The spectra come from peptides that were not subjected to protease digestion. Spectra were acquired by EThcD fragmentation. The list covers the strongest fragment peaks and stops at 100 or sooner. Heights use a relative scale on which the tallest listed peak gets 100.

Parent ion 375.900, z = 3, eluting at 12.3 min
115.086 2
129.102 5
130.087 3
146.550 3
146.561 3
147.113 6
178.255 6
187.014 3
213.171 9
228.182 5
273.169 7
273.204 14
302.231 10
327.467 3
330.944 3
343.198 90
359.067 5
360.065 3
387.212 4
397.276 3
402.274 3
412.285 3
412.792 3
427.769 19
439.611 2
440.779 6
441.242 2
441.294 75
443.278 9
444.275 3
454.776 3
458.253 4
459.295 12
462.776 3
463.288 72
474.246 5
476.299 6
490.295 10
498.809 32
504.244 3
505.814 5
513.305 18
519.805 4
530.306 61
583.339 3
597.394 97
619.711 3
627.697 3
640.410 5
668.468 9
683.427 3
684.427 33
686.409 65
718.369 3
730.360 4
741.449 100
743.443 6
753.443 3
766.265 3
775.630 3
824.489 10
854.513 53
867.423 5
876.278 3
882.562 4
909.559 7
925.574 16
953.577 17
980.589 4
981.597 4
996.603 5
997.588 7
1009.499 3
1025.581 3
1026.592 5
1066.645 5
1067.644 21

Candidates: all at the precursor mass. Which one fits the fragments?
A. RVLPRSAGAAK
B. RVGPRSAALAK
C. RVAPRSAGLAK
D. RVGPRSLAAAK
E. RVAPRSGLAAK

Best fit: E
b, y, c and z ions matched: 12 for A, 12 for B, 17 for C, 12 for D and 20 for E.

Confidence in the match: 99%
Ions assigned: y1-H2O 129.10, y1-NH3 130.09, y1 147.11, a2 228.18, z3 273.17, c2 273.20, y7-NH3^2+ 343.20, y4 402.27, c8^2+ 427.77, c4 441.29, z5 443.28, b9^2+ 454.78, y5 459.30, c9^2+ 463.29, y10-H2O^2+ 476.30, b10^2+ 490.30, c10^2+ 498.81, z6 530.31, c5 597.39, c6 684.43, z7 686.41, c7 741.45, c9 925.57, z10 953.58, c10 996.60